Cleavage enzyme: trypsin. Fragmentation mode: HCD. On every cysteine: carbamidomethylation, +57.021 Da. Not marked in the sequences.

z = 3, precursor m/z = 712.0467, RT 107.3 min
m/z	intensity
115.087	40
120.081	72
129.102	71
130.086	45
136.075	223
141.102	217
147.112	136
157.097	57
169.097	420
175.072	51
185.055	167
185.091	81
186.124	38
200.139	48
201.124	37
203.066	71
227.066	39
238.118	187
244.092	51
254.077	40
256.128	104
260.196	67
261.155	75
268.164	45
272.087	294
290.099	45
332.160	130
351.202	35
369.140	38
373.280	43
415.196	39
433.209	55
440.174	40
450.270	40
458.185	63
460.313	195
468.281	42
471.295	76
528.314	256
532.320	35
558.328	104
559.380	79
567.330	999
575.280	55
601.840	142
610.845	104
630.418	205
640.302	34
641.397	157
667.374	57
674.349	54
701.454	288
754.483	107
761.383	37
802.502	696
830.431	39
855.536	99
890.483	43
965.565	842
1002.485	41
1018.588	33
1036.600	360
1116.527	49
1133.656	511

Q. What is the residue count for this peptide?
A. Its length is 20 residues.

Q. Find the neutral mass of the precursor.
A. The expression (m/z − 1.00728) × 3 evaluates to 2133.118 Da.

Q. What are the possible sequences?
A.
1. APVTVAQYGDNYTLLGPLNK | 0.99

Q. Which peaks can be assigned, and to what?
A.
169.097 → b2
528.314 → y5
136.075 → imm(Y)
141.102 → a2
641.397 → y6
147.112 → y1
754.483 → y7
855.536 → y8
471.295 → y4
261.155 → y2
129.102 → y1-H2O
667.374 → b7
1116.527 → b11
268.164 → b3
130.086 → y1-NH3
468.281 → b5
1002.485 → b10
450.270 → b5-H2O
830.431 → b8
351.202 → b4-H2O
1018.588 → y9

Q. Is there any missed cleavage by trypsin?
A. The peptide contains none.